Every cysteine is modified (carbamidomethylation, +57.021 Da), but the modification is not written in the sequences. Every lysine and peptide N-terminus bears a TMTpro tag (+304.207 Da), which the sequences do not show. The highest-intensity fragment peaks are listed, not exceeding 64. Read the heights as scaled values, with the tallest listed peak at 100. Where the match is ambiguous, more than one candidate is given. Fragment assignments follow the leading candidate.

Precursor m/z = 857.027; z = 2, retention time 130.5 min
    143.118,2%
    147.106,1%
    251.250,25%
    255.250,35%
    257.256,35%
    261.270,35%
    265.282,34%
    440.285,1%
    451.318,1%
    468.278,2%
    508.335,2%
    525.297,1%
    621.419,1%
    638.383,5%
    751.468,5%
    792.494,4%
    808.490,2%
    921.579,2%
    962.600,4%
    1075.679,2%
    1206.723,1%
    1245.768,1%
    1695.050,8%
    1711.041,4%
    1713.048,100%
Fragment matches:
440.29 → a1
451.32 → y1
468.28 → b1
508.34 → y2
525.30 → b2
621.42 → y3
638.38 → b3
751.47 → b4
792.49 → y5
808.49 → b5
921.58 → b6
962.60 → y7
1075.68 → y8
1245.77 → y10
1713.05 → precursor
Top hit: YGLIGLNGIGK
Posterior probability: 90%
Not ruled out: none in contention
Mods: only the fixed ones
Chemical formula: C67[13C]14H135N15[15N]4O20
Calculated mass: 1712.0482 Da
Share of listed intensity explained: 43%
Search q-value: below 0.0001
Observed mass: 1712.039 Da
Order not shown by the fragments: N7-G8

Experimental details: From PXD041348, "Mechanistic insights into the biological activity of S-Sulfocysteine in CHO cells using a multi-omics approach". The sample was prepared from Cricetulus griseus. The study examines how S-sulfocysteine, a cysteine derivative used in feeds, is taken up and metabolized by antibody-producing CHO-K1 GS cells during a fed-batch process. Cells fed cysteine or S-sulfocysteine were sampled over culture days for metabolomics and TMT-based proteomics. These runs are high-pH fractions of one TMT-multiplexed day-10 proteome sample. Experimental condition: run type: fraction series; strain: CHO-K1 GS; material: cells; extract: tryptic peptides, high pH reversed-phase fraction; fraction: fraction 4. Proteolysis was carried out with trypsin. Instrument used: timsTOF Pro.